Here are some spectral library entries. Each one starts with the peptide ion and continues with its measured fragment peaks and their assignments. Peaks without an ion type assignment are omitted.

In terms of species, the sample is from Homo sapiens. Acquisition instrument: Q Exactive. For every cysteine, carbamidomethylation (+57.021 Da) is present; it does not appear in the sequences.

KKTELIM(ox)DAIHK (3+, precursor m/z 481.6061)
102.0552 18 immonium E
110.0714 69 immonium H
129.1023 100 b2 2+
130.0863 30 y1-NH3
147.1128 49 y1
266.1611 19 y2-H2O
284.1707 38 y2
365.6792 19 y6 2+
460.2714 38 precursor-CH4SO 3+
468.2895 17 y4
475.9314 28 precursor-NH3 3+
488.2578 16 b8 2+
572.3785 18 a5
583.3207 56 y5
600.3688 50 b5
666.3535 40 y6-CH4SO
730.3511 82 y6
Match confidence: firm, 99%